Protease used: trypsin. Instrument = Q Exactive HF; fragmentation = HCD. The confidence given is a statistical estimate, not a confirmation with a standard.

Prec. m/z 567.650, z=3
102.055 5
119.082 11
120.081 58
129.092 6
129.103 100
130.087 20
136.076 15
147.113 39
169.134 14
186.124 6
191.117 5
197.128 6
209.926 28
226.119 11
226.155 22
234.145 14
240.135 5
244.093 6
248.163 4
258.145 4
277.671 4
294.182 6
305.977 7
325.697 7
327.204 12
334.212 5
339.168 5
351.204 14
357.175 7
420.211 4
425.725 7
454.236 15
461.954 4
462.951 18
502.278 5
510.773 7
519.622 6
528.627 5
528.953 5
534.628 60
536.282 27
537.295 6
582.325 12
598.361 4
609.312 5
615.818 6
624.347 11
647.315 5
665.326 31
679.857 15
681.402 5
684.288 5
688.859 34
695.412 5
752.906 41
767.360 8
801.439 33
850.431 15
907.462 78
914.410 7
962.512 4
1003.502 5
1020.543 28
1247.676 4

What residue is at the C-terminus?
Lysine, i.e. K.

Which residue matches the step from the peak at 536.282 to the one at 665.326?
Here the gap is 129.044, a match for glutamate (E) with its residue mass of 129.043.

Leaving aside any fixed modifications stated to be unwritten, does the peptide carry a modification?
Yes, carbamidomethylation on K9.

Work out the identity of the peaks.
102.055 → imm(E)
120.081 → imm(F)
129.103 → y1-H2O
130.087 → y1-NH3
147.113 → y1
169.134 → a2
197.128 → b2
226.155 → int(PK)
240.135 → y4++
244.093 → int(EN)
258.145 → int(KE)
294.182 → y2
339.168 → int(ENL-H2O)
351.204 → y3
357.175 → int(ENL)
425.725 → y7++
454.236 → y8++
502.278 → y13+++
510.773 → y9++
534.628 → y14+++
536.282 → y5
582.325 → int(PKENL)
615.818 → y11-NH3++
624.347 → y11++
647.315 → y6-H2O
665.326 → y6
679.857 → y12-H2O++
681.402 → b6
688.859 → y12++
695.412 → int(PKENLL)
752.906 → y13++
801.439 → y14++
850.431 → y7
907.462 → y8
1003.502 → y9-NH3
1020.543 → y9
1247.676 → y11

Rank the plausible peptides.
VPKENLLGK(+57.02)EGQGFK
Estimated probability: 90%